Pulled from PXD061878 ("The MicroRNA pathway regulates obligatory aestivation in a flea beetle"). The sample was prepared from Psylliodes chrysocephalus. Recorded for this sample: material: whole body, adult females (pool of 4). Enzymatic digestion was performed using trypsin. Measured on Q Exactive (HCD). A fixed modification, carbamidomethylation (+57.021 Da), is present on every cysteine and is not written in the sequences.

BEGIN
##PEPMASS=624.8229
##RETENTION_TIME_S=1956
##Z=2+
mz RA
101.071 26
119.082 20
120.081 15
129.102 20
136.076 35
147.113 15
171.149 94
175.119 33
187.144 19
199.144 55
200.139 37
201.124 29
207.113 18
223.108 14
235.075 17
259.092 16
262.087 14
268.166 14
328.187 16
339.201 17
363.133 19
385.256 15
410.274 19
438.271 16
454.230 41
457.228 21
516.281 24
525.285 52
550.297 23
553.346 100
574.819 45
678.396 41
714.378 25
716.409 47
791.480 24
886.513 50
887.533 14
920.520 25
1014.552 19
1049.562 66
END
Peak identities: 175.119: y1 +R | 385.256: y3 +PL | 553.346: y5 +PA | 716.409: y6 +Y | 886.513: y8 +GL | 235.075: b2 +M[Oxidation]S | 363.133: b3 +Q | 101.071: imm(Q) | 136.076: imm(Y)
Plausible peptides:
1. M[Oxidation]SQGLYPAPLR: secure, 99%
Theoretical neutral mass: 1247.6332 Da
Precursor mass error: -1.6 ppm
Matched intensity: 28%
Backbone bonds with an ion: 6 of 10
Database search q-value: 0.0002
From protein: Trifunctional enzyme subunit alpha, mitochondrial (PSYICH_LOCUS4018, A0A9P0CMP8)
Protein positions: 288-298
Measured neutral mass: 1247.631 Da
Residues the ladder does not order: M1-S2, G4-L5, P7-A8, P9-L10